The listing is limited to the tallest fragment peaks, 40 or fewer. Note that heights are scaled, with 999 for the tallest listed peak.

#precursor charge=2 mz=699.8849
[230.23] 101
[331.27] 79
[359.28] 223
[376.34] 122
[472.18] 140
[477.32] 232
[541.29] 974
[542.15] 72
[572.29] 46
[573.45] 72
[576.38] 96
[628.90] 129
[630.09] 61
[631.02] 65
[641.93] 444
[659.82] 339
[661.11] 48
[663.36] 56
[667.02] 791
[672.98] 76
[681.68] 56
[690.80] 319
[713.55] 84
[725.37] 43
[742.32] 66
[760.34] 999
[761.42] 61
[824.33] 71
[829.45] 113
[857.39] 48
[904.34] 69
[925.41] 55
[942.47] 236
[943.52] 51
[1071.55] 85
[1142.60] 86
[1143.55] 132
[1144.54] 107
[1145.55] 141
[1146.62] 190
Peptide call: (tmt)-EIS(ph)PSVTK(tmt) (high, 99%)
Mods: a TMT 6/10/11-plex tag on the N-terminus, phosphorylation on S3 and a TMT 6/10/11-plex tag on K8
Formula: C53[13C]8H106N11[15N]2O21P
Mass error: -1.5 ppm
Intensity explained: 57%
Cleavages seen: 7 of 7
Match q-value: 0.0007
Protein's organism: Homo sapiens
Neutral mass: 1397.755 Da
Residues the ladder does not order: none
Interpreted peaks:
760.34 y5
541.29 b3-H3PO4
690.80 p-H2O(2+)
942.47 y7-H3PO4
477.32 y2
359.28 b1
472.18 b2
376.34 y1
829.45 y6-H3PO4
576.38 y3
331.27 a1
542.15 b3-H3PO4 M+1
824.33 b6-H3PO4
904.34 b6-H2O
742.32 y5-H2O
761.42 y5 M+1
663.36 y4
925.41 b7-H3PO4
943.52 y7-H3PO4 M+1
725.37 b5-H3PO4

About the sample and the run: The material is from Homo sapiens. The sample: strain: HEK293T; material: cells; extract: phosphopeptide enrichment (Fe-NTA); fraction: 5. The protein sample was treated with trypsin for digestion. The mass spectrometer used was Orbitrap Fusion Lumos, with CID as the fragmentation method. MS2 resolution: low (0.5 m/z tolerance).